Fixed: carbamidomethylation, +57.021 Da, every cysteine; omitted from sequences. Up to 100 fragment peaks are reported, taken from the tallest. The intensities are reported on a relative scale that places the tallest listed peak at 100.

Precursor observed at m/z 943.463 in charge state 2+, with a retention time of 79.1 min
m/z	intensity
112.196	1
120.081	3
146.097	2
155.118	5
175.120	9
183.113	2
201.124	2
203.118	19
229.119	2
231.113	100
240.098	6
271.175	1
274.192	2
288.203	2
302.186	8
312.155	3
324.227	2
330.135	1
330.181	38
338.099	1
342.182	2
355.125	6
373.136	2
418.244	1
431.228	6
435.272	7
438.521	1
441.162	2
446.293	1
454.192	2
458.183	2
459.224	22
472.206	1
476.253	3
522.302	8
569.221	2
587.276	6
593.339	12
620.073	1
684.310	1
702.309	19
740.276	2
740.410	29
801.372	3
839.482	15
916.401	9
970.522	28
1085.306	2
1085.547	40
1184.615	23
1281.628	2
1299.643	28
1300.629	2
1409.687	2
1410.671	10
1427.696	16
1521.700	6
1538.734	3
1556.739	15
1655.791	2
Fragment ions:
ion	m/z
immonium F	120.08
a1	146.10
y1	175.12
internal VE-CO	201.12
a2	203.12
internal VE	229.12
b2	231.11
y2-NH3	271.18
y2	288.20
a3	302.19
b3	330.18
internal EQD-H2O	355.13
internal EQD	373.14
y3-NH3	418.24
a4	431.23
y3	435.27
b4	459.22
internal VEQD	472.21
y4	522.30
b5	587.28
y5	593.34
b6	702.31
y6	740.41
b7	801.37
y7	839.48
b8	916.40
y8	970.52
y9	1085.55
y10	1184.62
y11-H2O	1281.63
y11	1299.64
y12-H2O	1409.69
y12-NH3	1410.67
y12	1427.70
y13-H2O	1538.73
y13	1556.74
y14	1655.79
Potential peptides: {"[+26.0157]-FGVEQDVDMVFASFIR": "90%"}
Modified residues: an acetaldehyde adduct on the N-terminus; Calculated monoisotopic mass: 1884.9080 Da; Intensity explained: 90%; Protein match: Pyruvate kinase PKM (PKM, P14618); Species: Homo sapiens

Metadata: Organism of origin: Homo sapiens. Recorded for this sample: run type: fraction series; material: kidney cortex biopsy, pooled; fraction: gel slice 12. Protease used: trypsin. The instrument in this experiment was Q Exactive HF.